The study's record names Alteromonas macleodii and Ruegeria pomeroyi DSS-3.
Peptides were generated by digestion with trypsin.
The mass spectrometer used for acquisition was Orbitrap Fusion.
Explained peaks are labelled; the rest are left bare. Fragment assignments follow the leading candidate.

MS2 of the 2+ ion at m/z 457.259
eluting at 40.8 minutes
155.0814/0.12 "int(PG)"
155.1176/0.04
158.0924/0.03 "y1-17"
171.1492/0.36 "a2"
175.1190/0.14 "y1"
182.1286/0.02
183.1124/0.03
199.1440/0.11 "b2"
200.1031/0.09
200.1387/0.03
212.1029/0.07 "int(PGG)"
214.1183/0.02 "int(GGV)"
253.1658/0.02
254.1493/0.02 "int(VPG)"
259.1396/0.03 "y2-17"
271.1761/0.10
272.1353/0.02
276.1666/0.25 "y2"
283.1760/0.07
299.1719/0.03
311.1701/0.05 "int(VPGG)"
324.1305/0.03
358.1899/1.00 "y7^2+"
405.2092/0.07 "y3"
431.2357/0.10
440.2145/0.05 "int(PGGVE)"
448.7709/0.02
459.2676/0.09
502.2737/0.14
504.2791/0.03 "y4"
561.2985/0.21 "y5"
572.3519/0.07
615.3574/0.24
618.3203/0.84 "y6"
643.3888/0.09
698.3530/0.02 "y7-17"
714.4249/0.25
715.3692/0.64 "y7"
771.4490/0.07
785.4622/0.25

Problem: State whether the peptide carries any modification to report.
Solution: Modifications to report: none.

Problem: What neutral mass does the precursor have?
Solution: Subtract 1.00728 from the m/z and multiply the result by 2: 912.503 Da.

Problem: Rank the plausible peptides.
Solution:
  VVPGGVETR, 0.99

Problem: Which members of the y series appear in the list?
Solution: y1, y2, y3, y4, y5, y6 and y7.